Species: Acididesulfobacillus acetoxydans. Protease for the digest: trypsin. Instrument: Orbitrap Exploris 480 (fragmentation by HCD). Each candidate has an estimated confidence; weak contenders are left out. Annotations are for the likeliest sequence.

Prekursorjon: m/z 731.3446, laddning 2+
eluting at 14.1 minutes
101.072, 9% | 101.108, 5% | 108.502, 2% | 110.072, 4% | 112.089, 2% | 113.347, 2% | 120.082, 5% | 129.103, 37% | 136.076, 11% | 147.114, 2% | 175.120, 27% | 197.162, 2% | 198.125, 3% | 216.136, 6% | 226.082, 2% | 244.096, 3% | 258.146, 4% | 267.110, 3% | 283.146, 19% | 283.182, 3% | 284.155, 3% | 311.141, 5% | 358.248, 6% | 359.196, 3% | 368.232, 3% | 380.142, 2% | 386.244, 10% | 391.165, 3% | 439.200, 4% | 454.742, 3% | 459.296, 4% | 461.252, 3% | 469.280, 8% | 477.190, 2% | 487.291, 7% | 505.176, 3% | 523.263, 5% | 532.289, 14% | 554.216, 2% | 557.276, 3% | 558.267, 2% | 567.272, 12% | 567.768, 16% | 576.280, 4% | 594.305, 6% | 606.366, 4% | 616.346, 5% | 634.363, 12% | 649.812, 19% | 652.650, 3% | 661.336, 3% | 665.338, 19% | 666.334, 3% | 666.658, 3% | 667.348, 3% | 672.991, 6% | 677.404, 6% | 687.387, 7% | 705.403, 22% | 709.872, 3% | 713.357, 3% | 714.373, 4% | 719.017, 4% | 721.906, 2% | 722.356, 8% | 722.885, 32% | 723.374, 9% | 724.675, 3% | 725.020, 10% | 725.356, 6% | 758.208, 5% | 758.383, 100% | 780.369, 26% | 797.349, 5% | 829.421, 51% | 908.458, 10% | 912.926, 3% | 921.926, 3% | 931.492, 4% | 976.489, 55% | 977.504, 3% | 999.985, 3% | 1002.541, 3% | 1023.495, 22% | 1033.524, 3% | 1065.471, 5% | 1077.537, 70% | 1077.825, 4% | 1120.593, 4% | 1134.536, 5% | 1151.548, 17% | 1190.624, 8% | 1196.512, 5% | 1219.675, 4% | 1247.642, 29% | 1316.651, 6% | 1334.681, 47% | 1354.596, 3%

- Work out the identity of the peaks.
  175.120 = y1+, 523.263 = y4+, 594.305 = y5+, 665.338 = y6+, 780.369 = y7+, 908.458 = y8+, 1023.495 = y9+, 1151.548 = y10+, 576.280 = y10++, 649.812 = y11++, 311.141 = b2+, 439.200 = b3+, 797.349 = b6+, 1134.536 = y10-NH3+, 567.272 = y10-H2O++, 567.768 = y10-NH3++, 283.146 = a2+, 391.165 = internal-FQD, 101.072 = Q immonium, 101.108 = K immonium, 112.089 = R-NH3 immonium, 120.082 = F immonium, 136.076 = Y immonium

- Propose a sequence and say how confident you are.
  YFQDKDAASFNR
P(correct): 99%
Apparently also in the isolation window: KSGLTFAPEAGTQR, charge 2, m/z 731.89; its peaks: 216.136 = b2+, 386.244 = b4+, 487.291 = b5+, 532.289 = y5+, 634.363 = b6+, 758.383 = y7+, 829.421 = y8+, 931.492 = b9+, 976.489 = y9+, 1077.537 = y10+, 1190.624 = y11+, 1247.642 = y12+, 1334.681 = y13+